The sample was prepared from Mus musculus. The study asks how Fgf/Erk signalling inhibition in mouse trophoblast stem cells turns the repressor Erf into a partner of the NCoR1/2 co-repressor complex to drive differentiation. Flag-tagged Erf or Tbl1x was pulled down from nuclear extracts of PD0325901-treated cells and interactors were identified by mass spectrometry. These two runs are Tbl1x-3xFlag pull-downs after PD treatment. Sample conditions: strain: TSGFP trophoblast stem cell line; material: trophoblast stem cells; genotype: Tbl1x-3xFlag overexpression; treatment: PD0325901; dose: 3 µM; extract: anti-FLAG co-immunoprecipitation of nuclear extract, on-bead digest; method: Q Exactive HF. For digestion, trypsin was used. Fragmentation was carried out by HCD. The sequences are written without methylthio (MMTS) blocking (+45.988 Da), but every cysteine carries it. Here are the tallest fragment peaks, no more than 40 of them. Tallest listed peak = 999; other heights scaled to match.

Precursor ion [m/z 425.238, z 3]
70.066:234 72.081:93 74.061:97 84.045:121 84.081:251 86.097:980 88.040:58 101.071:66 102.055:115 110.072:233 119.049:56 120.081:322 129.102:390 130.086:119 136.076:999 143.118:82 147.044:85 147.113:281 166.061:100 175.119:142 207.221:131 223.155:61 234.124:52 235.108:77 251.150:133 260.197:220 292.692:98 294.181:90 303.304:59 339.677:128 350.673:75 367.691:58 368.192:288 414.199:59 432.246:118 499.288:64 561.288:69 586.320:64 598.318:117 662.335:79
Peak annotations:
- 147.113: y1
- 74.061: y1^2+
- 260.197: y2
- 432.246: y4
- 561.288: y5
- 662.335: y6
- 499.288: b4
- 129.102: y1-H2O
- 130.086: y1-NH3
- 84.045: imm E-H2O
- 84.081: imm K-NH3
- 86.097: imm L/I
- 88.040: imm D
- 101.071: imm Q
- 102.055: imm E
Best candidate: IKQEITEGDLK
Estimated probability: 99%
Runners-up: n/a
Modified residues: none
Calculated mass: 1272.6925 Da
Share of listed intensity explained: 44%
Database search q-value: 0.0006
Taxon: Mus musculus